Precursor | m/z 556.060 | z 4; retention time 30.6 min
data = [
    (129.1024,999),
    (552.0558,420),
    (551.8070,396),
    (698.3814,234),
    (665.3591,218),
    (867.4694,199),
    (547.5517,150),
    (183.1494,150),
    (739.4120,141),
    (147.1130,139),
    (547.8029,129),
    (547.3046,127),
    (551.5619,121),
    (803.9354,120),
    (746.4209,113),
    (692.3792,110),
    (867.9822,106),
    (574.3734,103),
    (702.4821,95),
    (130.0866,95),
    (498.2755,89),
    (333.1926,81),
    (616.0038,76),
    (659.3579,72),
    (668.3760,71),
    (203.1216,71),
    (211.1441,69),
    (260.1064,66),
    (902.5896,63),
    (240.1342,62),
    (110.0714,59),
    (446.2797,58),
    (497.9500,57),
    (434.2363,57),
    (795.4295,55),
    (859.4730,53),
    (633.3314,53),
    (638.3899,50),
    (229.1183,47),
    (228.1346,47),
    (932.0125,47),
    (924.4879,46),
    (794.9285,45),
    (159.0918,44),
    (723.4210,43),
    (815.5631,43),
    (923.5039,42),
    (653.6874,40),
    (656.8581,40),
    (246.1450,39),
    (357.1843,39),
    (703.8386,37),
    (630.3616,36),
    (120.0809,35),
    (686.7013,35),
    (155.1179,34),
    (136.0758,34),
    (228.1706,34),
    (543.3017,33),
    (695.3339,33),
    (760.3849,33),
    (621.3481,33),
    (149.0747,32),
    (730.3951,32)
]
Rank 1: KVMQKDSEKNMSIKKLWK
How sure: 99%
Mods: none | Elemental formula: C98H169N27O27S2 | Matched intensity: 65% | Bonds covered: 14 of 17 | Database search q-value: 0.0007 | Residues the ladder does not order: S7-E8, K9-M11
Interpreted peaks: {"y1+ +K": 147.1130, "y2+ +W": 333.1926, "y3+ +L": 446.2797, "y4+ +K": 574.3734, "y7+ +SIK": 902.5896, "y10++ +KNM": 638.3899, "y12++ +SE": 746.4209, "y12+++": 497.9500, "y13++ +D": 803.9354, "y14++ +K": 867.9822, "y15++ +Q": 932.0125, "y16+++ +M": 665.3591, "y17+++ +V": 698.3814, "b2+ +KV": 228.1706, "b6+": 730.3951, "b12++": 703.8386, "b13++ +I": 760.3849, "b17+++": 692.3792, "y1-H2O+": 129.1024, "y1-NH3+": 130.0866, "y13-H2O++": 794.9285, "y13-NH3++": 795.4295, "y14-NH3++": 859.4730, "y15-NH3++": 923.5039, "b2-NH3+": 211.1441, "b6-NH3++": 357.1843, "b12-NH3++": 695.3339, "precursor-H2O++++": 551.5619, "precursor-NH3++++": 551.8070, "int(MQ)": 260.1064, "imm W": 159.0918, "precursor-NH3++++ isotope": 552.0558}

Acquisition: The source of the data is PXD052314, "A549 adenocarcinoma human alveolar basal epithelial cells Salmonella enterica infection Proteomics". The study's record names Escherichia coli and Homo sapiens. Sample details: strain: A549; material: cells. Prep note: protease digestion skipped. The mass spectrometer used was Orbitrap Exploris 480, with HCD as the fragmentation method.